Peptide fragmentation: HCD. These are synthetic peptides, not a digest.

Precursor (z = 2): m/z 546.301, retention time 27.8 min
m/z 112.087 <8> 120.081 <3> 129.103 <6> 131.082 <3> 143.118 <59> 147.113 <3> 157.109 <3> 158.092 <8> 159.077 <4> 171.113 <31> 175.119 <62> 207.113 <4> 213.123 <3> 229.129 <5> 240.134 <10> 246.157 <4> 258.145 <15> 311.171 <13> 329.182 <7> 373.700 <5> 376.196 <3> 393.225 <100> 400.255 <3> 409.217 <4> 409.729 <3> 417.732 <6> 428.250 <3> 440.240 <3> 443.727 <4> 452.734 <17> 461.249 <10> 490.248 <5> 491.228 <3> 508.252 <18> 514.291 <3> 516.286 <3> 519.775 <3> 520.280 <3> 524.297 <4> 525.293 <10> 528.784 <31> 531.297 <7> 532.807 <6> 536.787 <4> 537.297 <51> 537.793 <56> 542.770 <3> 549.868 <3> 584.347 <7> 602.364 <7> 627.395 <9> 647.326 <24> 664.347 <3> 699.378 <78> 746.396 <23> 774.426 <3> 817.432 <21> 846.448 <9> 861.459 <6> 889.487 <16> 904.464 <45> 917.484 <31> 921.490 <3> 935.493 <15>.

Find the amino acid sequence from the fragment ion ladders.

Charge 2+ and m/z 546.301 put the neutral mass of the precursor at 1090.587 Da.

y-ion series, C-terminus onward, starting at 19.018 (water plus a proton):
y1 175.119: +156.101 = R
y2 246.157: +71.038 = A
y3 393.225: +147.068 = F
y4 508.252: +115.027 = D
y5 664.347: +156.095 = R
y? 921.490: +257.143 = a mass that would fit E + K, or R + T
End of the y ladder to MH+: 170.10 = a mass that would fit A + V, or G + L/I

b ions, from the N-terminus, starting at a proton (1.007):
b2 171.113: +170.106 = a mass that would fit A + V, or G + L/I
b3 258.145: +87.032 = S
b4 329.182: +71.037 = A
b5 428.250: +99.068 = V
b6 584.347: +156.097 = R
b7 699.378: +115.031 = D
b8 846.448: +147.070 = F
b9 917.484: +71.036 = A
What remains between the final b ion and the whole peptide (MH+, less water)? 156.10 = R

What the steps support is {170.106}SAVRDFAR; they leave the rest open.

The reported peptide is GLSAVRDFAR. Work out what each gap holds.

170.106: GL, 170.106 by calculation
Peptide mass: 1090.588 Da (calculated).

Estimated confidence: 0.99
What each peak is: 112.087 -> immonium R-NH3, 120.081 -> immonium F, 131.082 -> SA-CO internal, 143.118 -> a2+, 157.109 -> y1-H2O+, 158.092 -> y1-NH3+, 159.077 -> SA internal, 171.113 -> b2+, 175.119 -> y1+, 229.129 -> y2-NH3+, 240.134 -> b3-H2O+, 246.157 -> y2+, 258.145 -> b3+, 311.171 -> b4-H2O+, 329.182 -> b4+, 373.700 -> y6-NH3++, 376.196 -> y3-NH3+, 393.225 -> y3+, 400.255 -> a5+, 409.217 -> y7-NH3++, 417.732 -> y7++, 428.250 -> b5+, 452.734 -> y8-NH3++, 461.249 -> y8++, 491.228 -> y4-NH3+, 508.252 -> y4+, 537.297 -> parent-H2O++, 537.793 -> parent-NH3++, 584.347 -> b6+, 647.326 -> y5-NH3+, 664.347 -> y5+, 699.378 -> b7+, 746.396 -> y6-NH3+, 817.432 -> y7-NH3+, 846.448 -> b8+, 889.487 -> a9+, 904.464 -> y8-NH3+, 917.484 -> b9+, 921.490 -> y8+